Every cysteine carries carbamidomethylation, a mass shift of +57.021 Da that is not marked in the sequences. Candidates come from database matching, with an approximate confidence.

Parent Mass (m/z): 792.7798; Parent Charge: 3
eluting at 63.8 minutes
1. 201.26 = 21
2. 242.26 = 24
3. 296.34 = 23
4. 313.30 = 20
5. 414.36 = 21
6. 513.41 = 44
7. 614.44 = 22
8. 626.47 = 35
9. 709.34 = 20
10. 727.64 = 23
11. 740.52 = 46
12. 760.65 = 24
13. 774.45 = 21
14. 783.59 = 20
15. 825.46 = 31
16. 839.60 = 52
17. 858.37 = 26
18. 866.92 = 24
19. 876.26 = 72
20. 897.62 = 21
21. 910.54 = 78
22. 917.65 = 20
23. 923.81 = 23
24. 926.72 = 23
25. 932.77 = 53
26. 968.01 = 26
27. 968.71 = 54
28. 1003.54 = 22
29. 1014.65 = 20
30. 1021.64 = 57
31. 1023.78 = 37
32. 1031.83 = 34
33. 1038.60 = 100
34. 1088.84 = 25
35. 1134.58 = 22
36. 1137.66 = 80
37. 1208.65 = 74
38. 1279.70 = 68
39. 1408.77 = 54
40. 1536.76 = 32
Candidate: VTLQAITLQEAAVQAVNLHTQK
Conf.: 0.99
Alternatives: none
Mods: none | Elemental formula: C104H178N30O33 | Calculated mass: 2375.3173 Da | Backbone bonds with an ion: 13 of 21 | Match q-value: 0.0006 | Taxon: Pogona vitticeps
Labelled peaks: 1038.60 y9, 1137.66 y10, 910.54 y8, 1208.65 y11, 876.26 y16^2 or b17^2, 1279.70 y12, 1021.64 y9-NH3, 1408.77 y13, 968.71 b9, 932.77 y17^2 or b18^2, 839.60 y7, 740.52 y6, 513.41 y4 or b5, 626.47 y5 or b6, 1031.83 y19^2, 1536.76 y14, 825.46 y15^2, 968.01 y18^2, 1088.84 y20^2, 760.65 b15-H2O^2 or y14-NH3^2, 866.92 b17-H2O^2 or y16-H2O^2, 727.64 b7, 296.34 b3-H2O, 923.81 b18-H2O^2 or y17-H2O^2, 201.26 b2, 414.36 a4

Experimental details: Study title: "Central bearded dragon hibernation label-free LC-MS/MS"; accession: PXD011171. The sample was obtained from Pogona vitticeps. Proteolysis was carried out with trypsin. Source instrument: Orbitrap Fusion Lumos. Fragment m/z values are accurate only to about 0.5.